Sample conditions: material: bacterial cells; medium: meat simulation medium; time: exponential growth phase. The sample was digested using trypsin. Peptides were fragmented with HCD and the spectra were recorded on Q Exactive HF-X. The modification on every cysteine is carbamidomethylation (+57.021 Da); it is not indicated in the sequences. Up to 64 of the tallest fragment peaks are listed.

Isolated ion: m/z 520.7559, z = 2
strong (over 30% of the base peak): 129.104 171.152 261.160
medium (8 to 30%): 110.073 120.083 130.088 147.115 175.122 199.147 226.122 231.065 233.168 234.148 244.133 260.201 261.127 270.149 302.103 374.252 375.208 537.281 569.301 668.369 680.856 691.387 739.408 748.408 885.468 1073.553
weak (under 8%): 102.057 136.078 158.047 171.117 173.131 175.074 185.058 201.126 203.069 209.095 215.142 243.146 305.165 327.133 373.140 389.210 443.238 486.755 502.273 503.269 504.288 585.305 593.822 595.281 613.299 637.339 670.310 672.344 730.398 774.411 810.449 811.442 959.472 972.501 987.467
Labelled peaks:
y(1) +K: 147.115
y(2) +S: 234.148
y(5) +STF: 569.301
y(6) +V: 668.369
y(7) +A: 739.408
y(8) +A: 810.449
b(2) +N(+0.98)D: 231.065
b(3) +A: 302.103
b(4) +A: 373.140
y(1)-18: 129.104
y(1)-17: 130.088
a(2): 203.069
imm(F): 120.083
Suggested sequence: N(+0.98)DAAVSTFSK
Assignment confidence: firm
Formula: C44H69N11O18
Mass error: +14.4 ppm
Matched intensity: 24%
Bonds covered: 6 of 9
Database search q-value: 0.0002
Source protein: Ribonuclease J (rnjB, A0A1D2KR52)
Position in protein: 354-363
Precursor neutral mass: 1039.497 Da
Residues the ladder does not order: N1-D2, S6-F8